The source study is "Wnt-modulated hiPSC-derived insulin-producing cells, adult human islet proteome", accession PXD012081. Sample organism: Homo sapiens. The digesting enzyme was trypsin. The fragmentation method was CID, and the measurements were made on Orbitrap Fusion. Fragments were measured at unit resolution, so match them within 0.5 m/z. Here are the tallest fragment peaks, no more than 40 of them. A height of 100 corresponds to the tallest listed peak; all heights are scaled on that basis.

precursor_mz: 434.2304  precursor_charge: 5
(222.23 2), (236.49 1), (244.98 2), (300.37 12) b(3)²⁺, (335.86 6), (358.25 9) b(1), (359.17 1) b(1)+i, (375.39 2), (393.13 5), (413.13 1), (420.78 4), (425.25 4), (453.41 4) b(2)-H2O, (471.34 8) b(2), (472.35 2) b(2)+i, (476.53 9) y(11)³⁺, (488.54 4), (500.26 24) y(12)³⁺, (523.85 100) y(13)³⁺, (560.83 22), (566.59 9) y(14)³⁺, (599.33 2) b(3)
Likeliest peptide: (+229.16)-QLQAAAAHWQQHQQHR - 90%
Formula: C91[13C]4H144N33[15N]O25
Calculated monoisotopic mass: 2166.1146 Da
Error: +0.5 ppm
From protein: YLP motif-containing protein 1 (YLPM1, P49750)
Organism: Homo sapiens
Measured neutral mass: 2166.116 Da